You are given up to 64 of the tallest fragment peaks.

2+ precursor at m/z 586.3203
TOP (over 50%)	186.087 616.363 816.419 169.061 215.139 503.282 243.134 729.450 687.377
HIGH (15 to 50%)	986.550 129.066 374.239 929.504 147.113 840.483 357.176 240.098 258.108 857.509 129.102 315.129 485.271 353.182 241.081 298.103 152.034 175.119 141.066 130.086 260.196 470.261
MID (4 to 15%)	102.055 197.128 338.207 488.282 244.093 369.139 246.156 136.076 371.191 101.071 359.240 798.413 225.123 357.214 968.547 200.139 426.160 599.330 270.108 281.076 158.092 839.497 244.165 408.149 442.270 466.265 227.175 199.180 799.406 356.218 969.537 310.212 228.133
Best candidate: GQEQLLENIK (99%)
Modifications: none; Molecular formula: C50H86N14O18; Share of listed intensity explained: 71%; Cleavages seen: 8 of 9; Observed mass: 1170.626 Da
Identified fragments: 147.113 (y1); 260.196 (y2); 374.239 (y3); 503.282 (y4); 616.363 (y5); 729.450 (y6); 857.509 (y7); 986.550 (y8); 186.087 (b2); 315.129 (b3); 129.102 (y1-H2O); 130.086 (y1-NH3); 357.214 (y3-NH3); 485.271 (y4-H2O); 839.497 (y7-H2O); 840.483 (y7-NH3); 968.547 (y8-H2O); 169.061 (b2-NH3); 298.103 (b3-NH3); 426.160 (b4-NH3); 158.092 (a2); 199.180 (internal LL-CO); 200.139 (internal NI-CO); 215.139 (internal LE-CO); 225.123 (internal LE-H2O); 227.175 (internal LL); 228.133 (internal NI); 240.098 (internal QE-H2O); 243.134 (internal LE); 244.093 (internal EN); 258.108 (internal QE); 338.207 (internal LLE-H2O); 353.182 (internal EQL-H2O); 356.218 (internal LLE); 357.176 (internal LEN); 371.191 (internal EQL); 470.261 (internal LLEN); 101.071 (imm. Q); 102.055 (imm. E)

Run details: The sample originates from Homo sapiens. Recorded for this sample: strain: VCaP; material: prostate cancer cell line. The enzyme used for digestion was trypsin. The peptide ions were fragmented by HCD; the mass spectrometer was Q Exactive Plus.